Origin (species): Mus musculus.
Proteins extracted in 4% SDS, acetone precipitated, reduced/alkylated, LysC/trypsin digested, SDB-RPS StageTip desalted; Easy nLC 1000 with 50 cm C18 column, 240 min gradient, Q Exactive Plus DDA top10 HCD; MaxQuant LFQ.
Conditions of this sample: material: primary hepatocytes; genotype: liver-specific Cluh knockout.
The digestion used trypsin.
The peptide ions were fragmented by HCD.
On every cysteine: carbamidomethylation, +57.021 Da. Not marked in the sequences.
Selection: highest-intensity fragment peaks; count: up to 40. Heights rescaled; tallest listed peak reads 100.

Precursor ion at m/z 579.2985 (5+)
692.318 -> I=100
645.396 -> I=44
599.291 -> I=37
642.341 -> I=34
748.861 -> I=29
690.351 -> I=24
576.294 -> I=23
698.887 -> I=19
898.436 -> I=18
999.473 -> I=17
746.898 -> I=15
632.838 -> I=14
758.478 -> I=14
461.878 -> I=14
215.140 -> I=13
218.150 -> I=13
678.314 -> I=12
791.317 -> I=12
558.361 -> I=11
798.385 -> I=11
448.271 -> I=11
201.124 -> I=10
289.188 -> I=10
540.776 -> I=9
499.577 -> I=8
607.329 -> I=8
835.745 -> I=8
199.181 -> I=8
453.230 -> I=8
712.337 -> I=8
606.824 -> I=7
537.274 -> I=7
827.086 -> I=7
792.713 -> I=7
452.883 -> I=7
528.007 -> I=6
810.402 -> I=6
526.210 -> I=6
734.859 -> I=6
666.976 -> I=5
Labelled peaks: {"218.15": "y2 +AK", "289.19": "y3 +A", "558.36": "y6 +GLV", "645.40": "y7 +S", "758.48": "y8 +I", "448.27": "y9++ +H", "606.82": "y12++ +DMA", "642.34": "y13++ +A", "698.89": "y14++ +L", "791.32": "b6", "692.32": "b11++", "461.88": "b11+++", "748.86": "b12++ +L", "499.58": "b12+++", "537.27": "b13+++ +L", "898.44": "b15++ +AD", "599.29": "b15+++", "999.47": "b17++ +MA", "712.34": "b18+++ +H", "835.75": "b22+++", "201.12": "y2-NH3", "453.23": "internal MAHI", "607.33": "y12++ isotope"}
Plausible peptides:
  MREVCDEVRAHLLADMAHISGLVAAK	99%
Precursor error: -0.2 ppm
Cleavages seen: 13 of 25
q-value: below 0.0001
Precursor neutral mass: 2891.456 Da
Order taken from the database: M1-D6, E7-H11, M16-A17, G21-L22, A25-K26